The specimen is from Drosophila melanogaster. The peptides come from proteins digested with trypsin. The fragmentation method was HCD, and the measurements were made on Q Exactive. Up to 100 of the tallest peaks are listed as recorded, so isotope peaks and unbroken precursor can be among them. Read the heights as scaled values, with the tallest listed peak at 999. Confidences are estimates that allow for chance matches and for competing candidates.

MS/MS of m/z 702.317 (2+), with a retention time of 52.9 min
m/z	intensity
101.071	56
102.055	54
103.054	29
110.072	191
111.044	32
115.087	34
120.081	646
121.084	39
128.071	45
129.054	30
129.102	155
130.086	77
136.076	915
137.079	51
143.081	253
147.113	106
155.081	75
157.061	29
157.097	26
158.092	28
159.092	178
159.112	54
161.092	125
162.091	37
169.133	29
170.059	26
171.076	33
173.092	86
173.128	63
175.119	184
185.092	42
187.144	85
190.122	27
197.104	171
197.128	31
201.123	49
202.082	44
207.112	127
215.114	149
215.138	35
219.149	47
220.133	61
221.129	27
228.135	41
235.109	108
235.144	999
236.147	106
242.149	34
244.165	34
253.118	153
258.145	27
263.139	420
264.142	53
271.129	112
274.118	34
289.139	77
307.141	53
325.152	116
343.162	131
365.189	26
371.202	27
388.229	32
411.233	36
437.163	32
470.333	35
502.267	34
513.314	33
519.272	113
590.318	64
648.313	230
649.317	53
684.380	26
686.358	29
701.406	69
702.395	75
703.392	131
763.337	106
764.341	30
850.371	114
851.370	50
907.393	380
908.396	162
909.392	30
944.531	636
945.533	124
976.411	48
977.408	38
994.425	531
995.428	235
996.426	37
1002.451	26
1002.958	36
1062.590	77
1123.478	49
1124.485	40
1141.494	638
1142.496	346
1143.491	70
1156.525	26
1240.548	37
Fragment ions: {"175.12": "y1 +R", "388.23": "y3 +NV", "519.27": "y4 +M", "648.31": "y5 +E", "763.34": "y6 +D", "850.37": "y7 +S", "907.39": "y8 +G", "994.43": "y9 +S", "1141.49": "y10 +F", "263.14": "b2 +YV", "158.09": "y1-NH3", "371.20": "y3-NH3", "976.41": "y9-H2O", "1123.48": "y10-H2O", "235.14": "a2", "207.11": "internal FS-CO", "235.11": "internal FS", "102.06": "E immonium", "120.08": "F immonium", "136.08": "Y immonium", "121.08": "F immonium iso1", "137.08": "Y immonium iso1", "236.15": "a2 iso1", "264.14": "b2 iso1", "649.32": "y5 iso1", "764.34": "y6 iso1", "851.37": "y7 iso1", "908.40": "y8 iso1", "909.39": "y8 iso2", "977.41": "y9-H2O iso1", "995.43": "y9 iso1", "996.43": "y9 iso2", "1124.49": "y10-H2O iso1", "1142.50": "y10 iso1", "1143.49": "y10 iso2"}
Possible identities:
* YVFSGSDEMNVR: 0.99
Chemical formula: C60H90N16O21S
Calculated mass: 1402.6187 Da
Intensity explained: 59%
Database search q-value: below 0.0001
Precursor neutral mass: 1402.619 Da